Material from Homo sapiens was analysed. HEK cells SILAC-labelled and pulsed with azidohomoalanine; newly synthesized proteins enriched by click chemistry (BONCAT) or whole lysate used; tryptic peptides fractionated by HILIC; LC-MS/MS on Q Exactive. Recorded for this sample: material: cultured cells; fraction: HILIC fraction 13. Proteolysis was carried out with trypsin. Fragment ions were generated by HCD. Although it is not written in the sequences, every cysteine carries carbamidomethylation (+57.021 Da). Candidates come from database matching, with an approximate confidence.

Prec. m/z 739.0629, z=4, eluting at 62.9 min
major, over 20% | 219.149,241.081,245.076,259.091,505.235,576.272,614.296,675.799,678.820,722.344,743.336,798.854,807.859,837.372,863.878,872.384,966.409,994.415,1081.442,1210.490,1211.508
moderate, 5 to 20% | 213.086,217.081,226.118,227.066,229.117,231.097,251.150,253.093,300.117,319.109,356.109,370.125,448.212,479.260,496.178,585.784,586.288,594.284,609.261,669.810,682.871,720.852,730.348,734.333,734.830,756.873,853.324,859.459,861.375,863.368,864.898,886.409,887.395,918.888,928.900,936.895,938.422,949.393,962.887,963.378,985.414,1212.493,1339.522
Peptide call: DLIHDQDEDEEEEEGQRFYAGGSER [99%]
Formula: C121H177N35O52; Error: -1.9 ppm; Backbone bonds with an ion: 17 of 24
Matched peaks: int. SE (217.081), int. DE-H2O (227.066), b(2) (229.117), int. EE-CO (231.097), int. EE-H2O (241.081), int. DE (245.076), int. IH (251.150), int. HD (253.093), int. EE (259.091), y(4) (448.212), b(4) (479.260), int. HDQD (496.178), y(5) (505.235), y(6) (576.272), y(10)^2+ (585.784), y(10)^2+ isotope (586.288), b(5) (594.284), y(11)^2+ (614.296), y(12)-H2O^2+ (669.810), y(12)^2+ (678.820), b(6) (722.344), y(13)-H2O^2+ (734.333), y(13)-NH3^2+ (734.830), y(13)^2+ (743.336), y(14)-H2O^2+ (798.854), y(14)^2+ (807.859), b(7) (837.372), y(15)-H2O^2+ (863.368), y(15)^2+ (872.384), y(8) (886.409), y(16)^2+ (936.895), a(8) (938.422), b(8)-NH3 (949.393), b(8) (966.409), y(17)-H2O^2+ (985.414), y(17)^2+ (994.415), b(9) (1081.442), b(10) (1210.490), b(11) (1339.522)